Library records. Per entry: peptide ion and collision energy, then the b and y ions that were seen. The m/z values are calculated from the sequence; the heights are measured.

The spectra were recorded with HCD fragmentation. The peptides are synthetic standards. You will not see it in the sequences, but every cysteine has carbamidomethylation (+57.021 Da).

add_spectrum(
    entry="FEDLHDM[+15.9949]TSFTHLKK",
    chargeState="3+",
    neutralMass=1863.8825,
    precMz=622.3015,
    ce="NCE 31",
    moz=[794.893, 680.838, 277.118, 859.414, 392.145, 275.208, 147.113, 737.380, 626.398, 773.467, 525.351, 388.292, 612.308, 961.547, 1223.609, 642.288, 739.306, 757.315, 1108.582, 379.161, 313.703, 387.237, 430.753, 904.351, 263.179, 452.679, 481.277, 1092.430, 503.203, 546.719, 554.795, 670.777, 1005.398],
    rel_int=[1000, 667, 636, 621, 439, 379, 348, 333, 318, 288, 212, 197, 121, 121, 121, 106, 106, 106, 91, 76, 61, 61, 61, 61, 45, 45, 45, 45, 30, 30, 30, 30, 30],
    label=["y13^2", "y11^2", "b2", "y14^2", "b3", "y2", "y1", "y12^2", "y5", "y6", "y4", "y3", "y10^2", "y8", "y10", "b5", "b12^2", "b6", "y9", "b6^2", "y5^2", "y6^2", "y7^2", "b7", "y4^2", "b7^2", "y8^2", "b9", "b8^2", "b9^2", "y9^2", "b11^2", "b8"]
)

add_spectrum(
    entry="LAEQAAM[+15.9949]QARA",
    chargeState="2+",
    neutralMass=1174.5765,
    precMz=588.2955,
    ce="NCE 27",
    moz=[734.361, 663.324, 185.128, 862.420, 991.463, 496.235, 592.287, 445.252, 314.171, 246.156, 442.230, 513.267, 431.714, 543.772, 317.193, 531.753, 1062.500, 584.304, 367.684, 731.339, 930.435, 296.647, 332.166],
    rel_int=[1000, 930, 640, 540, 430, 400, 400, 330, 300, 270, 230, 210, 190, 190, 180, 160, 140, 80, 70, 50, 50, 40, 40],
    label=["y7", "y6", "b2", "y8", "y9", "y9^2", "y5", "y4", "b3", "y2", "b4", "b5", "y8^2", "b10^2", "y3", "y10^2", "y10", "b6", "y7^2", "b7", "b9", "y5^2", "y6^2"]
)

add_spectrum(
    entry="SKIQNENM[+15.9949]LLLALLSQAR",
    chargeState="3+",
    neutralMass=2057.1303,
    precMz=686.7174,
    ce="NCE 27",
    moz=[687.415, 758.452, 574.331, 461.247, 871.536, 650.850, 537.766, 594.308, 374.215, 1187.609, 1074.525, 246.156, 481.224, 984.620, 175.119, 742.911, 961.441, 1371.730, 571.320],
    rel_int=[1000, 660, 620, 540, 460, 260, 230, 210, 180, 180, 150, 140, 120, 120, 90, 90, 90, 60, 50],
    label=["y6", "y7", "y5", "y4", "y8", "b11^2", "b9^2", "b10^2", "y3", "b10", "b9", "y2", "b8^2", "y9", "y1", "b13^2", "b8", "b12", "b5"]
)

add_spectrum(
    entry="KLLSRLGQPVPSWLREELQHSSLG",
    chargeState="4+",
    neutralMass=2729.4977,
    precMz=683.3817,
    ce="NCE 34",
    moz=[819.915, 546.848, 448.787, 497.314, 830.447, 189.123, 868.142, 1052.107, 500.246, 995.565, 896.568, 242.186, 744.427, 1116.137, 771.389, 792.752, 917.976, 355.270, 701.741, 790.113, 276.155, 363.187, 546.946, 664.046, 741.389, 819.124, 442.302, 1092.689],
    rel_int=[1000, 885, 731, 692, 692, 654, 538, 538, 462, 462, 346, 308, 308, 192, 154, 154, 154, 115, 115, 115, 77, 77, 77, 77, 77, 77, 38, 38],
    label=["y14^2", "b10^2", "b8^2", "b9^2", "y22^3", "y2", "y23^3", "b18^2", "y5", "b17^2", "b8", "b2", "b19^3", "b19^2", "y13^2", "y21^3", "y16^2", "b3", "b18^3", "b20^3", "y3", "y4", "y14^3", "b17^3", "y7", "b21^3", "b4", "b10"]
)

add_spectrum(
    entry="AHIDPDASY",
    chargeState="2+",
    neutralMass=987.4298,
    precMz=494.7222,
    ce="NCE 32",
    moz=[182.081, 437.214, 209.103, 269.113, 649.294, 720.331, 322.187, 807.363, 325.151, 360.669, 552.230],
    rel_int=[1000, 660, 610, 430, 380, 340, 330, 130, 40, 20, 10],
    label=["y1", "b4", "b2", "y2", "b6", "b7", "b3", "b8", "b6^2", "b7^2", "y5"]
)

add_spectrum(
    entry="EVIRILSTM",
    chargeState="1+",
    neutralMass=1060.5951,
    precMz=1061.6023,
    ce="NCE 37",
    moz=[498.303, 229.118, 912.551, 342.202, 932.560, 251.106, 611.388, 720.407],
    rel_int=[1000, 990, 290, 240, 190, 140, 120, 110],
    label=["b4", "b2", "b8", "b3", "y8", "y2", "b5", "y6"]
)